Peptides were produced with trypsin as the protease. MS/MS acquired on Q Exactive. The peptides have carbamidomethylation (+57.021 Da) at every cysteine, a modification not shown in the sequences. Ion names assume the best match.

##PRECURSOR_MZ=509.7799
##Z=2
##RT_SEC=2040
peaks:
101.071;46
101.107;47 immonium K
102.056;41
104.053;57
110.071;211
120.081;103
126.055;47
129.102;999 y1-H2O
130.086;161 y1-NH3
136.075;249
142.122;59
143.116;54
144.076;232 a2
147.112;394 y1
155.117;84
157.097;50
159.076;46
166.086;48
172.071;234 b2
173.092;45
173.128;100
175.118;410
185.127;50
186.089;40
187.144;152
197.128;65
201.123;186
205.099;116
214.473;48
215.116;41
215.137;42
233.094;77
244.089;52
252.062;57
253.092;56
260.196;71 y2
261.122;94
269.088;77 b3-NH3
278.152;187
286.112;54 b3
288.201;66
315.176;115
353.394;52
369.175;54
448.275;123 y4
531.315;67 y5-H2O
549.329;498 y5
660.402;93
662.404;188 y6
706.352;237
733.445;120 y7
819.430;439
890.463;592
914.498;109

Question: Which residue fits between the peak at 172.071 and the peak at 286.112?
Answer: Gap of 114.041 observed, consistent with residue mass 114.043 for asparagine (N).

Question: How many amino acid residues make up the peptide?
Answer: Number of residues: 10.

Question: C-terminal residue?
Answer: Lysine, symbol K.

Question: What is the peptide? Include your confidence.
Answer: NGNALTTSLK, probability 0.99

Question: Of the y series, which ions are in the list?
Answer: y1, y2, y4, y5, y6 and y7.

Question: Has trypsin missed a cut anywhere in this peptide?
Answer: None.